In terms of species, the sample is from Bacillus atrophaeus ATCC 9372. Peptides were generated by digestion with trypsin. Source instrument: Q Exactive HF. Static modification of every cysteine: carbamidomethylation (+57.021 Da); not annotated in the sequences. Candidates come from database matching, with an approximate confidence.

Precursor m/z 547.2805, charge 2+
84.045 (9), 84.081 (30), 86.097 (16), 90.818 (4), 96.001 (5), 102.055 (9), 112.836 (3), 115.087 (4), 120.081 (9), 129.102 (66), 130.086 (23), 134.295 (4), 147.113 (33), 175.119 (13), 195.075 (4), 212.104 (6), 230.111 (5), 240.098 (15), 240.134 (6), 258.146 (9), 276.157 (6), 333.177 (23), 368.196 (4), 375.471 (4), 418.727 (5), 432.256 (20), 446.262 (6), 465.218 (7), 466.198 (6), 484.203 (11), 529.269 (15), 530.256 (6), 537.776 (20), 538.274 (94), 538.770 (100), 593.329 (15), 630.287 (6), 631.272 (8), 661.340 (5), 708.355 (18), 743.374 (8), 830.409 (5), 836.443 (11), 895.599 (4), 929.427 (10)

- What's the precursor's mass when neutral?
  From (m/z − 1.00728) × 2 we get 1092.546 Da.

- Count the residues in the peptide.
  Length: 9 residues.

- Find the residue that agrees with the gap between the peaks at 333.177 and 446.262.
  gap=113.085; residue=leucine or isoleucine (L/I); residue mass=113.084

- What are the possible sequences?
  #1 QEKDFLGEK [99%]

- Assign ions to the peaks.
  84.045 is imm(E-H2O); 84.081 is imm(K-NH3); 86.097 is imm(L/I); 102.055 is imm(E); 120.081 is imm(F); 129.102 is y1-H2O; 130.086 is y1-NH3; 147.113 is y1; 230.111 is a2; 240.098 is b2-H2O; 258.146 is y2-H2O; 276.157 is y2; 333.177 is y3; 368.196 is b3-H2O; 418.727 is y7²⁺; 446.262 is y4; 465.218 is b8-H2O²⁺; 484.203 is b4-NH3; 538.274 is parent-H2O²⁺; 538.770 is parent-NH3²⁺; 593.329 is y5; 630.287 is b5-H2O; 631.272 is b5-NH3; 708.355 is y6; 743.374 is b6-H2O; 836.443 is y7; 929.427 is b8-H2O

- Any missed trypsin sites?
  1 (after K3).

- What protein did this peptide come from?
  Aspartate ammonia-lyase (BATR1942_10070, A0ABM5LYH3), residues 10 to 18.

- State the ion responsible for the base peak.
  That peak, m/z 538.770, is parent-NH3²⁺: the whole peptide after loss of ammonia.